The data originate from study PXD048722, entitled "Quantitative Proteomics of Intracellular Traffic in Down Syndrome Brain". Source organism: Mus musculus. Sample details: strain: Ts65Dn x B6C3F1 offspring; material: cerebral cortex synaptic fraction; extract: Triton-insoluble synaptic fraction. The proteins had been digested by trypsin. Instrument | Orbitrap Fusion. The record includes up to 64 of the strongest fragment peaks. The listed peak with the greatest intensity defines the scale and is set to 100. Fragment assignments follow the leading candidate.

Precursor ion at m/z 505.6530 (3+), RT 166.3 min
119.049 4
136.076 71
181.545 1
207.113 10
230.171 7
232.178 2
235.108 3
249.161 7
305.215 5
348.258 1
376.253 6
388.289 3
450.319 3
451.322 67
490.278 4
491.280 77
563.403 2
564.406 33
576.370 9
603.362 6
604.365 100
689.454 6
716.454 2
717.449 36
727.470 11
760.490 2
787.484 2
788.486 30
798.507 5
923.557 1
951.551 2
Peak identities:
451.322 y1 +K(tmtpro)
564.406 y2 +L
727.470 y3 +Y
798.507 y4 +A
376.253 b1 +(tmtpro)-A
491.280 b2 +D
604.365 b3 +L
717.449 b4 +I
788.486 b5 +A
951.551 b6 +Y
348.258 a1
576.370 a3
689.454 a4
760.490 a5
923.557 a6
207.113 int. AY-CO
235.108 int. AY
136.076 Y immonium
305.215 intact tag
Sequences that fit:
  (tmtpro)-ADLIAYLK(tmtpro), probability 99%
Modifications: a TMTpro tag on the N-terminus and a TMTpro tag on K8
Error: +0.4 ppm
Matched intensity: 92%
Cleavages seen: 7 of 7
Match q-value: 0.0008
Taxon: Mus musculus
Neutral mass: 1513.937 Da